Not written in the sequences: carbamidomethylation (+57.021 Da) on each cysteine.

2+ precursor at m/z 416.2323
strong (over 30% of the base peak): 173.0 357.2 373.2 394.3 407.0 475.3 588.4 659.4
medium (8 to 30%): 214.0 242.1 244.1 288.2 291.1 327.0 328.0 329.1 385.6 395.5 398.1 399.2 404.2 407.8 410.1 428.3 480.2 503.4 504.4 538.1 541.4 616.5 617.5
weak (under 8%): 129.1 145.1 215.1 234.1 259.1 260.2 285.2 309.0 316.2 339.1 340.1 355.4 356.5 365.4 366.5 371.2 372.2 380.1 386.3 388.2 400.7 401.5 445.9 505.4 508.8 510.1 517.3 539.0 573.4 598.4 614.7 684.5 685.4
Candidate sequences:
#1 [+43.0058]-EAIALGSK [probable]
Mods: carbamylation on the N-terminus | Molecular formula: C35H62N10O13 | Precursor error: +0.3 ppm | Explained intensity: 47% | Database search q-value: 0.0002 | Protein: DNA-directed RNA polymerase subunit alpha (rpoA, P20429) | Species: Bacillus subtilis
Explained peaks: 129.1 -> y1-H2O, 145.1 -> a1, 173.0 -> b1, 234.1 -> y2, 244.1 -> b2, 291.1 -> y3, 339.1 -> b3-H2O, 357.2 -> b3, 386.3 -> y4-H2O, 404.2 -> y4, 407.0 -> precursor-H2O++, 428.3 -> b4, 475.3 -> y5, 541.4 -> b5, 588.4 -> y6, 598.4 -> b6, 659.4 -> y7, 685.4 -> b7

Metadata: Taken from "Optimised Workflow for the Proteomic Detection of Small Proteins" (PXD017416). Species sampled: Bacillus subtilis subsp. subtilis str. 168. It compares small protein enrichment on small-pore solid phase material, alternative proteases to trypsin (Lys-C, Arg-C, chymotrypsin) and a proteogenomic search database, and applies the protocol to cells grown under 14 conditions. Sample conditions: strain: 168 trp+; material: cells; extract: Lys-C digest; method: LTQ Orbitrap Elite, CID. Protease: trypsin. Fragmentation was done with CID. Low-resolution MS/MS; allow 0.5 m/z on fragment masses.